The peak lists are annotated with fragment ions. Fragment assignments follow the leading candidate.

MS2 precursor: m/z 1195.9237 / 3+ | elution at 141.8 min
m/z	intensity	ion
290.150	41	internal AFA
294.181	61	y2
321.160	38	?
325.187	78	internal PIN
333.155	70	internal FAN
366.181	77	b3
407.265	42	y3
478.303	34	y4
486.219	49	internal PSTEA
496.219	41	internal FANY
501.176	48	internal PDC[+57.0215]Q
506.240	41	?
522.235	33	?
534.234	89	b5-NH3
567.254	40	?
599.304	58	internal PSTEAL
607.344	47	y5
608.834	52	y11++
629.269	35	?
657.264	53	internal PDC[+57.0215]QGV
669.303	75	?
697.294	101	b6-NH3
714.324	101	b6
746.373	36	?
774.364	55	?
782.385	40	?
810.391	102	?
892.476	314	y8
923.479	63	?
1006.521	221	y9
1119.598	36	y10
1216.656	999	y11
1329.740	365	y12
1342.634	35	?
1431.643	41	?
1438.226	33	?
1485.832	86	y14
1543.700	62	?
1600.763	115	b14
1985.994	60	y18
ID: FAFANYINSSLEKDPDC[+57.0215]QGVLPINPSTEALFK [90%]
Mods: carbamidomethylation on C17
Mass error: -0.1 ppm
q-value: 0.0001
Species: Sparus aurata
Stretches of unproven order: F1-F3, A4-Y6, I7-D14, P15-Q18, G19-V20, P25-T27, F31-K32

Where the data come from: Species of origin: Sparus aurata. Experimental condition: material: skin mucus; treatment: hypoxia. Digest: trypsin. The peptides were measured on Q Exactive.